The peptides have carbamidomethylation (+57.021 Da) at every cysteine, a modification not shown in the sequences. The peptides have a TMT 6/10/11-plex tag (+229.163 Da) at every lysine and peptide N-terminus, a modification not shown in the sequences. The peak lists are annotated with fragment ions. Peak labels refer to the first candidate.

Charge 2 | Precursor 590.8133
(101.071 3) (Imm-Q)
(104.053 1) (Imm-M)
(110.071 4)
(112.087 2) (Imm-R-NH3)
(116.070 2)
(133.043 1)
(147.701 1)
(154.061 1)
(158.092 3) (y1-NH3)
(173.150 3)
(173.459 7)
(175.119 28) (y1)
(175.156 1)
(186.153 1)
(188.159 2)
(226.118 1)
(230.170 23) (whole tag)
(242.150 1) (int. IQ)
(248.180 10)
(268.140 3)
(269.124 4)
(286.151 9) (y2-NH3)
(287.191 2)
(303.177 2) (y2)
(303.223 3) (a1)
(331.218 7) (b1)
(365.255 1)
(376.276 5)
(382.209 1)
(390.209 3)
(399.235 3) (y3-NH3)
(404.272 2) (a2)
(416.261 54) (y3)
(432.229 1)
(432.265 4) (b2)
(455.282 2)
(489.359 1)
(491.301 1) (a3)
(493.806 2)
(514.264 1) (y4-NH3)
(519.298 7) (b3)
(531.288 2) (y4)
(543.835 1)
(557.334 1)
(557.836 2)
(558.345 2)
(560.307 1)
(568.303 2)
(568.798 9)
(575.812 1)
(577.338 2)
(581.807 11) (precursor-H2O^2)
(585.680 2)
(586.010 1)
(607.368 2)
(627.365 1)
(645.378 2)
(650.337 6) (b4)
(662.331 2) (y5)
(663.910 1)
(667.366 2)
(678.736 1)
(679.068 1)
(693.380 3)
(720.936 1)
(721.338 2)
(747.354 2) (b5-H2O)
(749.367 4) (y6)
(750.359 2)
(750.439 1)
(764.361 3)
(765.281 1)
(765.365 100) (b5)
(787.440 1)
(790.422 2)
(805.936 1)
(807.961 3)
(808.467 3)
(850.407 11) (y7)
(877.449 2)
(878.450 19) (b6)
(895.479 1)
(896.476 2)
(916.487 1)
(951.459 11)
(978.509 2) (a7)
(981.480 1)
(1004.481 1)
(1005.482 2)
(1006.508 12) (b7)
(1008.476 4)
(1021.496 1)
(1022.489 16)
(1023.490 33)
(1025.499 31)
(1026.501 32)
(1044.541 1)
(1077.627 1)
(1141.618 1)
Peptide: TTSMDIQR
Chance of being right: 0.99
Runners-up: none
Mods: only the fixed ones
Molecular formula: C45[13C]4H86N13[15N]O17S
Calculated monoisotopic mass: 1179.6121 Da
Precursor error: -0.0 ppm
Share of listed intensity explained: 56%
Bonds covered: 7 of 7
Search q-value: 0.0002
Protein match: Dynein axonemal heavy chain 10 (DNAH10, Q8IVF4)
Residues: 2488-2495
Stretches of unproven order: none

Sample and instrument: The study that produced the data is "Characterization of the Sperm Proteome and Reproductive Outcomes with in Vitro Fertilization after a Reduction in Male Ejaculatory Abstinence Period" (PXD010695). organism=Homo sapiens. Sample details: material: sperm from semen; clinical group: normal. Digestion protease: trypsin. The spectra come from Orbitrap Fusion, and fragmentation was by HCD.